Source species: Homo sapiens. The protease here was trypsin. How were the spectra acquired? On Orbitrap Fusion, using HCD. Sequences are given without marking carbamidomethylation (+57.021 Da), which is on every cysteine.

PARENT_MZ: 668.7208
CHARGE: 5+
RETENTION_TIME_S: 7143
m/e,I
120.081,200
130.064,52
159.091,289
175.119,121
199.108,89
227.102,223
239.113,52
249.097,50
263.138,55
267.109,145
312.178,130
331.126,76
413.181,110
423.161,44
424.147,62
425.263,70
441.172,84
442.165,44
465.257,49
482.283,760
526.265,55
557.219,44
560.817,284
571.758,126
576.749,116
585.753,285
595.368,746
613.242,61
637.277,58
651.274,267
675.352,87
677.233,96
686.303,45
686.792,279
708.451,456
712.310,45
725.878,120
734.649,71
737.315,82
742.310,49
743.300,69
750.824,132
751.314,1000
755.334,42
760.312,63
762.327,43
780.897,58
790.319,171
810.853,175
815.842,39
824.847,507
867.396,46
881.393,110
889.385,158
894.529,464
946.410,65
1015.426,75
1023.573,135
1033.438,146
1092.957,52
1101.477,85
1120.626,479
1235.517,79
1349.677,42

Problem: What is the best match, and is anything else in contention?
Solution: HQ(+0.98)CSYLVGSHMAEFLQTGGDPEWLLGLHR
Assignment confidence: 98%

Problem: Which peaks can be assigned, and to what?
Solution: {"120.081": "imm(F)", "159.091": "imm(W)", "175.119": "y1", "199.108": "internal PE-CO", "227.102": "internal PE", "239.113": "a2", "249.097": "b2-H2O", "267.109": "b2", "312.178": "y2", "331.126": "internal TGGD", "413.181": "internal PEW", "425.263": "y3", "465.257": "y4-NH3", "482.283": "y4", "526.265": "internal PEWL", "560.817": "y9++", "576.749": "b10-H2O++", "585.753": "b10++", "595.368": "y5", "651.274": "b11++", "675.352": "y12++", "677.233": "b5", "686.792": "b12++", "708.451": "y6", "725.878": "y13++", "742.310": "b13-H2O++", "751.314": "b13++", "762.327": "a6", "780.897": "y14-H2O++", "790.319": "b6", "815.842": "b14-H2O++", "824.847": "b14++", "881.393": "b15++", "889.385": "b7", "894.529": "y7", "946.410": "b8", "1015.426": "b9-H2O", "1023.573": "y8", "1033.438": "b9", "1101.477": "b20-H2O++", "1120.626": "y9"}

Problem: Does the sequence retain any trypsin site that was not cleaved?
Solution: None present.

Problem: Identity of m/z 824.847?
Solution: For m/z 824.847, the assignment is b14++: the first 14 residues (HQCSYLVGSHMAEF), charge 2+.

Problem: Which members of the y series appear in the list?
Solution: y1, y2, y3, y4, y5, y6, y7, y8, y9, y12 and y13.

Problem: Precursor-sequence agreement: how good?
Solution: Calculated m/z: 668.7193; error: +2.2 ppm.